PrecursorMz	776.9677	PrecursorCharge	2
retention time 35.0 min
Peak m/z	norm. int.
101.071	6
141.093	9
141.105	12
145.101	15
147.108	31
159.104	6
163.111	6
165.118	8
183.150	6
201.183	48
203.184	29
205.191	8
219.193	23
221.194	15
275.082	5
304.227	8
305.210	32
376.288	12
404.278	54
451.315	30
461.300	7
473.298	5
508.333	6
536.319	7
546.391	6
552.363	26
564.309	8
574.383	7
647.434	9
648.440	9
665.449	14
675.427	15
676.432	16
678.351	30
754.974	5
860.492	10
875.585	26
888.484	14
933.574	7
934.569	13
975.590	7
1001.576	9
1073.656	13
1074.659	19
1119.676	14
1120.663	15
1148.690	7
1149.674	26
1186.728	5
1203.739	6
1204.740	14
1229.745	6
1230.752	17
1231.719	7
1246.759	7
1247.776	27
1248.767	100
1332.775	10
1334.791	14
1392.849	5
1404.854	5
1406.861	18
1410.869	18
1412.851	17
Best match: [+304.2054]-VC[+57.0215]NPIITK[+304.2054] (secure, 99%)
Mods: an iTRAQ 8-plex tag on the N-terminus, carbamidomethylation on C2 and an iTRAQ 8-plex tag on K8 | Calculated monoisotopic mass: 1551.9268 Da | Mass error: -3.8 ppm | Explained intensity: 31%
Peaks accounted for: 305.210 (intact tag), 376.288 (a1+), 404.278 (b1+), 451.315 (y1+), 536.319 (a2+), 552.363 (y2+), 564.309 (b2+), 647.434 (y3-H2O+), 665.449 (y3+), 678.351 (b3+), 860.492 (a5+), 875.585 (y5+), 888.484 (b5+), 1001.576 (b6+), 1149.674 (y7+)

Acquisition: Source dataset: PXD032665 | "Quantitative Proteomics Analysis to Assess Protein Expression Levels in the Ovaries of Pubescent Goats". The biological material was derived from Capra hircus. Experimental condition: strain: Anhui white goat; material: ovary; itraq mix: prepubertal and pubertal ovaries. The protease used was trypsin. Acquired on Q Exactive HF.